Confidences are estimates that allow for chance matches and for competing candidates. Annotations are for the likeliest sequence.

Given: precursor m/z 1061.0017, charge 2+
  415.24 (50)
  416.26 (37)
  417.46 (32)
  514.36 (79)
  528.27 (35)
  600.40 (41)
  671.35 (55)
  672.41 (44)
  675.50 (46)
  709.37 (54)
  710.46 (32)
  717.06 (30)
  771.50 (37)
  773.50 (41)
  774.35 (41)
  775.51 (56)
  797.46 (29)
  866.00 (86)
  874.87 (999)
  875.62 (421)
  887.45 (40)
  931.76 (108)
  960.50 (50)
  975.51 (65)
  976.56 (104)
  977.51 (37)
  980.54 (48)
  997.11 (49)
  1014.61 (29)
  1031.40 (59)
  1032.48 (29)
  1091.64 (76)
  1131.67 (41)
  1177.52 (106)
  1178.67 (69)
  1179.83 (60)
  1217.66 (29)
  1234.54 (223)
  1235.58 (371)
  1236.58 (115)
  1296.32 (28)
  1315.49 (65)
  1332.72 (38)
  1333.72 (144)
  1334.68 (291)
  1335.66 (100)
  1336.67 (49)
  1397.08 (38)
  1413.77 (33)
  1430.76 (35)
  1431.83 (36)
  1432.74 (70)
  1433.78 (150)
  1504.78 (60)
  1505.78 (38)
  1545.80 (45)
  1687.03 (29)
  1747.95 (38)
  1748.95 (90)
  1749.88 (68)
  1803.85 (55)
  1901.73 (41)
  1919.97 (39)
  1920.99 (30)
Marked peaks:
  709.37 y6
  975.51 y8 +HE
  1177.52 y10 +SD
  1234.54 y11 +G
  1333.72 y12 +V
  1432.74 y13 +V
  717.06 y13^2+
  1747.95 y16 +PFA
  874.87 y16^2+
  887.45 b8
  1803.85 b16
  528.27 y5-H2O
  600.40 b5-H2O
  671.35 b6-H2O
  710.46 y6 M+1
  1178.67 y10 M+1
Likeliest peptide: EMIPFAVVGSDHEYQ[Deamidated]VNGK (70%); else EMIPFAVVGSDHEYQVN[Deamidated]GK (25%)
Too few site-determining ions to place the modification firmly.
Protein: Septin-9 (SEPTIN9, Q9UHD8)
Position in protein: 493-511

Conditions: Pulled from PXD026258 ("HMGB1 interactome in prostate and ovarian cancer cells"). The specimen is from Homo sapiens. Experimental condition: material: cancer cells. Protease used: trypsin. These are CID spectra acquired on LTQ Orbitrap Velos. Low-resolution MS/MS; allow 0.5 m/z on fragment masses.